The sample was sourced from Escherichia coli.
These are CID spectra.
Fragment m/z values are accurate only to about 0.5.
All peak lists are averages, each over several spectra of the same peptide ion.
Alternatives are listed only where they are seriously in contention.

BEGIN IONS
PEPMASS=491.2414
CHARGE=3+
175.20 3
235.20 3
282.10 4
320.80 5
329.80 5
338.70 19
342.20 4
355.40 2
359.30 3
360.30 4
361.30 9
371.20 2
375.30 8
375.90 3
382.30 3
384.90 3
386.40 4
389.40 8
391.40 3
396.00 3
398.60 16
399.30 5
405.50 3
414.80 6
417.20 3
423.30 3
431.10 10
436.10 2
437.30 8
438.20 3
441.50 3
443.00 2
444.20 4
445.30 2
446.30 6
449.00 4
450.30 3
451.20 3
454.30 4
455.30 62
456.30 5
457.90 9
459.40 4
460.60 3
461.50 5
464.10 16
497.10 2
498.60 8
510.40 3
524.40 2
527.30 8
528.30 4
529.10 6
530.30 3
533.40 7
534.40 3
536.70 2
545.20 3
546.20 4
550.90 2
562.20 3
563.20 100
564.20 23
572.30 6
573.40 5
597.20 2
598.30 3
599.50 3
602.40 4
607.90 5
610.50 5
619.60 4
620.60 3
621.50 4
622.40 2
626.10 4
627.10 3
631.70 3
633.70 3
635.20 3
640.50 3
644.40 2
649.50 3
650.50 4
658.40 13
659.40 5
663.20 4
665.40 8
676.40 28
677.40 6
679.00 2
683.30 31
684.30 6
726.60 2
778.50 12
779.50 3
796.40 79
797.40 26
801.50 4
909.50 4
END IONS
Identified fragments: 563.20 -> y5, 676.40 -> y6, 338.70 -> y6 2+, 235.20 -> b2, 683.30 -> b6, 796.40 -> b7, 398.60 -> b7 2+, 909.50 -> b8, 455.30 -> b8 2+, 658.40 -> y6-H2O, 778.50 -> b7-H2O, 564.20 -> y5 isotope, 659.40 -> y6-H2O isotope, 677.40 -> y6 isotope, 684.30 -> b6 isotope, 779.50 -> b7-H2O isotope, 797.40 -> b7 isotope
Rank 1: M[Oxidation]SYVEGLLSSNQK
Confidence: almost certain
Modifications: oxidation on M1
Protein match: Phosphate acetyltransferase (pta, P0A9M8)
Position in protein: 72-84
Taxon: Escherichia coli